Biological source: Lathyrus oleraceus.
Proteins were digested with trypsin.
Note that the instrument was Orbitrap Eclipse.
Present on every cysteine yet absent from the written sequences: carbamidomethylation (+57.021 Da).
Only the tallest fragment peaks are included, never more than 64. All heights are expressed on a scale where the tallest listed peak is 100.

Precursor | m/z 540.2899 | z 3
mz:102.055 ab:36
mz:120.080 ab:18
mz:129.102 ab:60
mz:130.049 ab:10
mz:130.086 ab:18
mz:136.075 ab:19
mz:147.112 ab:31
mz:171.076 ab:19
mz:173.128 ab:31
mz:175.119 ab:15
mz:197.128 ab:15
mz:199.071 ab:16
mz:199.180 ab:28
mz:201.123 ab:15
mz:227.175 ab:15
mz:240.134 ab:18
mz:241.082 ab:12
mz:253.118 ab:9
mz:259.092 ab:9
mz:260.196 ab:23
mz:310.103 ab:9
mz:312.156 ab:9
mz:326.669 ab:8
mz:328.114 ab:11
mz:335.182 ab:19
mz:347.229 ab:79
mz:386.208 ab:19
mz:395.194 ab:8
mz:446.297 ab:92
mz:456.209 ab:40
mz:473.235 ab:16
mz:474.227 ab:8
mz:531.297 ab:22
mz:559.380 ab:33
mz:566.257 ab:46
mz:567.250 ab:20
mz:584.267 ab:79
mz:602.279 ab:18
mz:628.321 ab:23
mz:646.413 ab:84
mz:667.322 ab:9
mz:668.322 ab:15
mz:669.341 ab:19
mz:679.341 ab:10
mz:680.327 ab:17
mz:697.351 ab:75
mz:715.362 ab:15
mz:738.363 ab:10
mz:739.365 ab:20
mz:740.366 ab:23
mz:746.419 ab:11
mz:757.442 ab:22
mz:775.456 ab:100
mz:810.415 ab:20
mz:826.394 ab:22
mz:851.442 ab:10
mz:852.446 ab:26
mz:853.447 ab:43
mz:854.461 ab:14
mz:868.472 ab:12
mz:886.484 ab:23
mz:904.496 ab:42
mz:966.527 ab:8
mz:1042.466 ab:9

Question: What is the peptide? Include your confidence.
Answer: ESEKQIEESIVSLK (0.99)

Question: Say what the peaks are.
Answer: a1 102.055, y1-H2O 129.102, y1-NH3 130.086, y1 147.112, internal SI-CO 173.128, b2-H2O 199.071, internal SI 201.123, internal EE-H2O 241.082, internal EE 259.092, y2 260.196, b3-H2O 328.114, y3 347.229, y4 446.297, b4-H2O 456.209, internal SEKQ 473.235, y5 559.380, b5-H2O 584.267, b5 602.279, y6 646.413, b6-H2O 697.351, b6 715.362, y7-H2O 757.442, y7 775.456, b7-H2O 826.394, y8-H2O 886.484, y8 904.496, b9-H2O 1042.466

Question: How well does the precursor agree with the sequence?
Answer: Theoretical m/z 540.2893; mass error +1.1 ppm.

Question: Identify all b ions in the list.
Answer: b5 and b6.

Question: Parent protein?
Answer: Major facilitator superfamily (MFS) profile domain-containing protein (KIW84_075686, A0A9D4VW02, Pisum sativum), residues 317 to 330.